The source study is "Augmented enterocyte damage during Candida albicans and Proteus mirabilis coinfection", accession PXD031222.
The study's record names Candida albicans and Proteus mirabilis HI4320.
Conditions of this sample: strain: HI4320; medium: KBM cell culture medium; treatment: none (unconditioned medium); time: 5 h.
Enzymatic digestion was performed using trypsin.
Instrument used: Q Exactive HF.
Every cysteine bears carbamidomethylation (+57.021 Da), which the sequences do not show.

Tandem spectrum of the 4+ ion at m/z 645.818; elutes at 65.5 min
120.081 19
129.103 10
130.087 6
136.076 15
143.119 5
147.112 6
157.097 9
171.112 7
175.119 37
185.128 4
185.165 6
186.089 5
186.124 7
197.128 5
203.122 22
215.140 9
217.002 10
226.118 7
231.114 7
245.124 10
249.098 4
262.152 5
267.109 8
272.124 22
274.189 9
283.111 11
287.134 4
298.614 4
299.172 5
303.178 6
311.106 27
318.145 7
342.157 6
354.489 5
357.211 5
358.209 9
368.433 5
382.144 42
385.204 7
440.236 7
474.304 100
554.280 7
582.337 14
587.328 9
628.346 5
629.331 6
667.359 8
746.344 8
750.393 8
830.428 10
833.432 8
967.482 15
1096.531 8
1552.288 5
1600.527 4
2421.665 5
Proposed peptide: SPQFTQGLNVAGFHEHYINHQR (strong, 90%)
Modifications: none; Formula: C115H166N36O33; Cleavages seen: 9 of 21; Protein match: Alpha-acetolactate decarboxylase (budA, B4EVP4); Protein's organism: Proteus mirabilis; Order not shown by the fragments: S1-G7, L8-H14
Explained peaks:
| m/z | ion |
|---|---|
| 175.119 | y1+ |
| 120.081 | imm(F) |
| 967.482 | y7+ |
| 136.076 | imm(Y) |
| 830.428 | y6+ |
| 157.097 | a2+ |
| 746.344 | b7+ |
| 667.359 | y5+ |
| 1096.531 | y8+ |
| 554.280 | y4+ |
| 440.236 | y3+ |
| 303.178 | y2+ |
| 342.157 | internal GFH |
| 299.172 | internal QGL |
| 287.134 | internal TQG |